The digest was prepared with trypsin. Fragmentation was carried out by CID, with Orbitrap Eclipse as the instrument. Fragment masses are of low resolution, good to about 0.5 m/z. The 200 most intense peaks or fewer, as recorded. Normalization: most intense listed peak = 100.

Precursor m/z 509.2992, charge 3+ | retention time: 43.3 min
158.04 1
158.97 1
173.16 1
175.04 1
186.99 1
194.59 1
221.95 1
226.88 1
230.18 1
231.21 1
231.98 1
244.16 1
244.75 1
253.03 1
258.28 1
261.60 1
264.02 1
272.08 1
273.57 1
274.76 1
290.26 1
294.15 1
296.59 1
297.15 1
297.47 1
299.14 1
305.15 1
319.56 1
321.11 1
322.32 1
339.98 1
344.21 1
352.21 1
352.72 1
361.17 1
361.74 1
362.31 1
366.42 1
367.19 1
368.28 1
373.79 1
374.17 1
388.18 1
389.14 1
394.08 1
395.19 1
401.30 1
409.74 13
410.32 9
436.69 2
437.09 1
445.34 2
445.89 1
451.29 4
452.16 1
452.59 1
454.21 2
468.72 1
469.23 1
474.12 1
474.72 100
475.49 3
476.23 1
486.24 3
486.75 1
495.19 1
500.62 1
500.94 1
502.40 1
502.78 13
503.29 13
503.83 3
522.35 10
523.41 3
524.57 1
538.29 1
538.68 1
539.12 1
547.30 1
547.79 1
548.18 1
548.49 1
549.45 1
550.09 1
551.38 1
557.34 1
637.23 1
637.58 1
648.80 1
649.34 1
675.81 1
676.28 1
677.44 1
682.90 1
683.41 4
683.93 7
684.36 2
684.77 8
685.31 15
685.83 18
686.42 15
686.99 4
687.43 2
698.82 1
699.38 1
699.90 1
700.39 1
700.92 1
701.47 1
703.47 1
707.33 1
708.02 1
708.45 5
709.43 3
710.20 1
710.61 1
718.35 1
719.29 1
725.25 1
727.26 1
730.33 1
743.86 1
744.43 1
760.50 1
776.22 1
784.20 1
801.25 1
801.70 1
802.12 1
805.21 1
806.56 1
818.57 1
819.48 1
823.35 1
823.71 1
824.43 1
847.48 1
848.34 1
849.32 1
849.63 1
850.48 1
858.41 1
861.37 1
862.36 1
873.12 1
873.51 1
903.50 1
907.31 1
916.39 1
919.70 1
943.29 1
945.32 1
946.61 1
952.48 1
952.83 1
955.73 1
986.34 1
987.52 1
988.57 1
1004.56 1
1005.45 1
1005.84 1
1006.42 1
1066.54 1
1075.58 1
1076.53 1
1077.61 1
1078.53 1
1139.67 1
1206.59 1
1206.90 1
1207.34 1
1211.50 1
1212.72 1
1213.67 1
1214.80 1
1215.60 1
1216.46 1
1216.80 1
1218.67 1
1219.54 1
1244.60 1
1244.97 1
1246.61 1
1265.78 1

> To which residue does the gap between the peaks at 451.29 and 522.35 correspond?
That is a gap of 71.06, so it matches alanine (A) (residue mass 71.04).

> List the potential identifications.
[TMTpro]-RIEDADAK[TMTpro], near certain, 99%

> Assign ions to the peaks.
409.74  b4^2+
451.29  y1
452.16  y1 iso1
502.78  b6^2+
522.35  y2
523.41  y2 iso1
685.31  b3-18
708.45  y4
709.43  y4 iso1

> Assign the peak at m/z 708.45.
The peak at m/z 708.45 is assigned to y4, which represents the last 4 residues (ADAK), charge 1+.

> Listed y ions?
y1, y2 and y4.

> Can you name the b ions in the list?
b4 and b6.